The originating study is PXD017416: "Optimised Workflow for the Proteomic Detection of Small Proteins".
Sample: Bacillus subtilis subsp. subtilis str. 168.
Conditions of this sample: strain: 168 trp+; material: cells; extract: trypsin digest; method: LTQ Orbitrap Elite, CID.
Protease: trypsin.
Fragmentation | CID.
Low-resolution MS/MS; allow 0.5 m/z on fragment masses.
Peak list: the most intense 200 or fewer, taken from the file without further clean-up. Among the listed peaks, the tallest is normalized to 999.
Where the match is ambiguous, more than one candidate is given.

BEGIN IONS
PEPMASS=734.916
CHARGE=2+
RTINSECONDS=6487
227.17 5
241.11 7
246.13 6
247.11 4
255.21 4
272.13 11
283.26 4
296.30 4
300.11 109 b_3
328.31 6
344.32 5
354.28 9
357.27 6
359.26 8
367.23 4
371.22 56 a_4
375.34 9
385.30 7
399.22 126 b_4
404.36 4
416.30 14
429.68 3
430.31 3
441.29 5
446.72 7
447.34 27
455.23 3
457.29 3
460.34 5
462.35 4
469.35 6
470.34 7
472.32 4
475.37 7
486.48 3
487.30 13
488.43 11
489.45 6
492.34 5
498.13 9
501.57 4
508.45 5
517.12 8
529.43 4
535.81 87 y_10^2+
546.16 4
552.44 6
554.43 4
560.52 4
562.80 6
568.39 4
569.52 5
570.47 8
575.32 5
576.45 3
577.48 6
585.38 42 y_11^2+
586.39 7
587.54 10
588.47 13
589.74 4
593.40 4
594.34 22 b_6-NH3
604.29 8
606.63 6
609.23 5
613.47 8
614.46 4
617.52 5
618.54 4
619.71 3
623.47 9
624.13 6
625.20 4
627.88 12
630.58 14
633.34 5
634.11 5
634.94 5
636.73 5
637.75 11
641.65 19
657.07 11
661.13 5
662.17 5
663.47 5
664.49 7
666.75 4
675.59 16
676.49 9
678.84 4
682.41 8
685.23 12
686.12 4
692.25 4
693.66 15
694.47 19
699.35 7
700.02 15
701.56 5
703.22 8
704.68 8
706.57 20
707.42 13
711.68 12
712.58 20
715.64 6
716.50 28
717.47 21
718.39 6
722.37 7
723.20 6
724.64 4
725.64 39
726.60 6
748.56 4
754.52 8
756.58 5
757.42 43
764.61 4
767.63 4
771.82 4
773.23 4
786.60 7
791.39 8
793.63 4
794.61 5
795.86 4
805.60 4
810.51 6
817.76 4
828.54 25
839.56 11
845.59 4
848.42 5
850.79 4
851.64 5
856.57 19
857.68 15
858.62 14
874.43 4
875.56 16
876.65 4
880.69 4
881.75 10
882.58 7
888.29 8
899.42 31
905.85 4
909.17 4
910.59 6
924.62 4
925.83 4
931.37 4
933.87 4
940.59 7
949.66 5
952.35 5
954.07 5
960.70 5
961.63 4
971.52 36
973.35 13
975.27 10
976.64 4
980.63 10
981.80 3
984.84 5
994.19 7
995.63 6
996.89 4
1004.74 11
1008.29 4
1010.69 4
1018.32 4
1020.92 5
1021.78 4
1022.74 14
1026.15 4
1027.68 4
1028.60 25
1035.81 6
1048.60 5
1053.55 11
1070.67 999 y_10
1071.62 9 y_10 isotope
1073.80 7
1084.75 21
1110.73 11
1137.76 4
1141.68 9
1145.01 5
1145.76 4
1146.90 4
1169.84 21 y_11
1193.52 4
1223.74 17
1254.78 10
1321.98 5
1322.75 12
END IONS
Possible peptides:
1) GELVPDEVTIGIVK	99%
Modifications: none
Chemical formula: C66H113N15O22
Backbone bonds with an ion: 2 of 13
Neutral mass: 1467.817 Da
Stretches of unproven order: G1-L3, P5-K14